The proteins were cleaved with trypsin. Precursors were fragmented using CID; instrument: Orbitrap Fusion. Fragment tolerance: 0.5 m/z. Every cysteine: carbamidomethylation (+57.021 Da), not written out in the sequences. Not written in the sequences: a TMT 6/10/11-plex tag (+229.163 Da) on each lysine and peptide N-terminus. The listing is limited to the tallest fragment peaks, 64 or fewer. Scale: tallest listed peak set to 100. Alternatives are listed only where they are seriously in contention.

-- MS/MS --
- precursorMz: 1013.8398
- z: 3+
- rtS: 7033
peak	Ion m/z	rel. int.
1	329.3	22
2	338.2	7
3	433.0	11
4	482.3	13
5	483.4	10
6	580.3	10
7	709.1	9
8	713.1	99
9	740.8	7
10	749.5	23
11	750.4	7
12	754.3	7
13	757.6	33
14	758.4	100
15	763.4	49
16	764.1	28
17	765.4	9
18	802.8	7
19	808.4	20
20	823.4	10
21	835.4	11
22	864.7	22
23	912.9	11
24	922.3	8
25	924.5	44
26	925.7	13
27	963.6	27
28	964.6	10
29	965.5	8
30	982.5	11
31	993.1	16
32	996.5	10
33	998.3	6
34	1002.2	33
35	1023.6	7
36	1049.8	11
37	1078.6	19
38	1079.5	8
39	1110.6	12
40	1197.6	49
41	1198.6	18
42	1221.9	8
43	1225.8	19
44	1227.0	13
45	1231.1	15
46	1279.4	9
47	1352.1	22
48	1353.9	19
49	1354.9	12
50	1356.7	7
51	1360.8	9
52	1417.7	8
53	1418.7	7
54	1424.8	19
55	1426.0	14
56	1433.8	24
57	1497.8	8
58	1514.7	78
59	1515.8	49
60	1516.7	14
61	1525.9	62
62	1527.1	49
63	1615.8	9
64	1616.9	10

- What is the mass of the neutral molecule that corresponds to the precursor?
  3038.498 Da, calculated as (m/z − 1.00728) × 3.

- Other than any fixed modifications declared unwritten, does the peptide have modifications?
  No modifications to list.

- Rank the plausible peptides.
  1. VPGPGQVVDFQATPGYSSVTNENQYR (confidence 99%)

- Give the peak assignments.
  338.2: y2 | 580.3: y4 | 823.4: y6 | 924.5: y7 | 1023.6: y8 | 1110.6: y9 | 1197.6: y10 | 1360.8: y11 | 1417.7: y12 | 1514.7: y13 | 757.6: y13++ | 1615.8: y14 | 808.4: y14++ | 1279.4: y23++ | 329.3: b1 | 765.4: b6 | 864.7: b7 | 433.0: b7++ | 963.6: b8 | 1078.6: b9 | 1225.8: b10 | 1353.9: b11 | 1424.8: b12 | 713.1: b12++ | 1525.9: b13 | 763.4: b13++ | 922.3: b16++ | 1352.1: b24++ | 754.3: b13-H2O++ | 1049.8: b19-H2O++ | 1221.9: b22-H2O++ or y22-H2O++ | 1231.1: y22++ or b22++ | 925.7: y7 isotope | 964.6: b8 isotope | 1079.5: b9 isotope | 1198.6: y10 isotope | 1227.0: b10 isotope | 1354.9: b11 isotope | 1418.7: y12 isotope | 1426.0: b12 isotope | 1515.8: y13 isotope | 1527.1: b13 isotope | 1616.9: y14 isotope

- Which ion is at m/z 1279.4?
  m/z 1279.4 is identified as y23++, representing the last 23 residues (PGQVVDFQATPGYSSVTNENQYR), charge 2+.

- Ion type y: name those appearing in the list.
  y2, y4, y6, y7, y8, y9, y10, y11, y12, y13, y14 and y23.